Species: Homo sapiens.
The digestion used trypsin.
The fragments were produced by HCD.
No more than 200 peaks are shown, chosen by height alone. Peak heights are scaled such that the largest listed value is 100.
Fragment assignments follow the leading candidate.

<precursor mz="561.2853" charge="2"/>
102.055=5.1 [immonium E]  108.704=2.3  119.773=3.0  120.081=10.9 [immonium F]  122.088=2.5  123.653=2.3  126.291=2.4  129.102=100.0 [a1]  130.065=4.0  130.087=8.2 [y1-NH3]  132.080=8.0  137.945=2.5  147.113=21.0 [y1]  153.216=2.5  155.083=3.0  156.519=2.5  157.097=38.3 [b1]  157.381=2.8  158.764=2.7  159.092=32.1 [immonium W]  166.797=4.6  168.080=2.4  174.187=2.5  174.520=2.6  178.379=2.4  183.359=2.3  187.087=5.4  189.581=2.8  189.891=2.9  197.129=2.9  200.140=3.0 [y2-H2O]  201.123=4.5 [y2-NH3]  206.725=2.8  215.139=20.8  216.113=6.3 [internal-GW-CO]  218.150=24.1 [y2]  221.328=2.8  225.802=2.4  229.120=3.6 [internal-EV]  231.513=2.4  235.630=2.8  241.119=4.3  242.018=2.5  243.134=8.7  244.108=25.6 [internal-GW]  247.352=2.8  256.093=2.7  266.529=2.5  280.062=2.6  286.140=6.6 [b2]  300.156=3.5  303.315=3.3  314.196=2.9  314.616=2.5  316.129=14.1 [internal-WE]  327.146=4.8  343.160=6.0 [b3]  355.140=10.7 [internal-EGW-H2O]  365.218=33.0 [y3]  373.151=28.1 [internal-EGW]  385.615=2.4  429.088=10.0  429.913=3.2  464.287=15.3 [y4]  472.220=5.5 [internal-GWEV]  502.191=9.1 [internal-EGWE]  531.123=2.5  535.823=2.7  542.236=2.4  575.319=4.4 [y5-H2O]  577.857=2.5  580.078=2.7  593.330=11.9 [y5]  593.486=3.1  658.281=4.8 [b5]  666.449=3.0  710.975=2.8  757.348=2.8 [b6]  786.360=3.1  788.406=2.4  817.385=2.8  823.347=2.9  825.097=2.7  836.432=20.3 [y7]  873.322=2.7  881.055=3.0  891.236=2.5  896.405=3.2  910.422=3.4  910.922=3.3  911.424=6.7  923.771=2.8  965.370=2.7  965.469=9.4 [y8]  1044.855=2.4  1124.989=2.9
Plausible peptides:
#1 [+43.0058]-LEGWEVFAK	0.99
Modified residues: carbamylation on the N-terminus
Elemental formula: C53H76N12O15
Calculated mass: 1120.5553 Da
Precursor error: +0.7 ppm
Matched intensity: 66%
Protein: NADH dehydrogenase [ubiquinone] 1 alpha subcomplex subunit 11 (NDUFA11, Q86Y39)
Residues: 130-138
Precursor neutral mass: 1120.556 Da
Order not fixed by the main ion series: none